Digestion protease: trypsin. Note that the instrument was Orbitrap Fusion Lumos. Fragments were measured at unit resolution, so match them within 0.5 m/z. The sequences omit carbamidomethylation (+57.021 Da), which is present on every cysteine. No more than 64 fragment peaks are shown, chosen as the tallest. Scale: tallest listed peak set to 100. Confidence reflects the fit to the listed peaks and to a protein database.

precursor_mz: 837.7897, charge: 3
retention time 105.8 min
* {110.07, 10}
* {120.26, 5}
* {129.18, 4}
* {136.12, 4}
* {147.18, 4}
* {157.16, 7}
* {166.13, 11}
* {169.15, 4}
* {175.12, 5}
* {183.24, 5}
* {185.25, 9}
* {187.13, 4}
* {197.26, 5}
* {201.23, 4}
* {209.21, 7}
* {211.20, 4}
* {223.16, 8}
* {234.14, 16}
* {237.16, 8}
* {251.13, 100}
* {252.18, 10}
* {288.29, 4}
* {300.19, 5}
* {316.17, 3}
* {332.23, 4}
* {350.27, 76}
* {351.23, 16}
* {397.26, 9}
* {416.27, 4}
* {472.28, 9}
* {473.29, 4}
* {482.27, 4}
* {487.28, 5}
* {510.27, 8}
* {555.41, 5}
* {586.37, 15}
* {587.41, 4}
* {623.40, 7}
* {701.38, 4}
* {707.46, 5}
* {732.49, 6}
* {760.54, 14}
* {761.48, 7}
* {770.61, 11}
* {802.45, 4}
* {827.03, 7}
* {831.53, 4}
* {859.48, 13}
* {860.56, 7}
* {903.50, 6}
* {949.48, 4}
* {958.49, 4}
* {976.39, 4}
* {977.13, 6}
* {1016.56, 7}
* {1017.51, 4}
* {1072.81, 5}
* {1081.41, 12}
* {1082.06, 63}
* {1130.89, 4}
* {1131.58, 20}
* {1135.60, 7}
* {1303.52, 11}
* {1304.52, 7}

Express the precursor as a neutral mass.
That works out to 2510.347 Da: (m/z − 1.00728) × 3.

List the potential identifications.
LHVPIGEILHVGDDLTTDVAGAIR
Certainty: very high, 99%

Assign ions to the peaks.
imm(H) = 110.07 | y1-H2O = 157.16 | y1 = 175.12 | a2 = 223.16 | b2-NH3 = 234.14 | b2 = 251.13 | y2 = 288.29 | b3-H2O = 332.23 | b3 = 350.27 | b3 M+1 = 351.23 | y4 = 416.27 | y5 = 487.28 | b10^2 = 555.41 | y6 = 586.37 | y6 M+1 = 587.41 | y7 = 701.38 | y15^2 = 770.61 | y8 = 802.45 | y16^2 = 827.03 | a8 = 831.53 | b8 = 859.48 | b8 M+1 = 860.56 | y9 = 903.50 | y19^2 = 976.39 | y10 = 1016.56 | y10 M+1 = 1017.51 | y21^2 = 1082.06 | y11 = 1131.58 | y13 = 1303.52 | y13 M+1 = 1304.52

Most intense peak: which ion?
At m/z 251.13 the ion is b2, which denotes the first 2 residues (LH), charge 1+.

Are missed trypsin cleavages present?
Missed sites: 0.

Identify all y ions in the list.
y1, y2, y4, y5, y6, y7, y8, y9, y10, y11, y13, y15, y16, y19 and y21.